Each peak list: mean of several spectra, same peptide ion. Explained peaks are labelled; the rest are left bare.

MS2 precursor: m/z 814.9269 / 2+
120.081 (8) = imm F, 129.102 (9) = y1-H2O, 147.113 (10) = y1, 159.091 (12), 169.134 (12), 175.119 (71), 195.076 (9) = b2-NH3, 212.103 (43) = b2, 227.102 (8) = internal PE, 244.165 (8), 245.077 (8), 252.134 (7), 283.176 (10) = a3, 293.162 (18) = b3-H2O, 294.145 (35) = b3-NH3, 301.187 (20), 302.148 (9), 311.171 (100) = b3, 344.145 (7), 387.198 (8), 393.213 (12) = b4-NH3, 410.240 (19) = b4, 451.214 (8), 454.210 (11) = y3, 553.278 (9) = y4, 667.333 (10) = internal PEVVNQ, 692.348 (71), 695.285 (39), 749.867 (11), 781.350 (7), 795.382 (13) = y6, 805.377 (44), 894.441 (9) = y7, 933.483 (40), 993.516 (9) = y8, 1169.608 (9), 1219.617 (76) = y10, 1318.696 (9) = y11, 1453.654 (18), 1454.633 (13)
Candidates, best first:
  NPVVPEVVNQVC[Carbamidomethyl]FK 99%
Modified residues: carbamidomethylation on C12
Monoisotopic mass: 1627.8392 Da
Protein: Aspartate ammonia-lyase (aspA, P0AC38)
Position in protein: 329-342

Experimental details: The sample was obtained from Escherichia coli. Fragmentation method: HCD.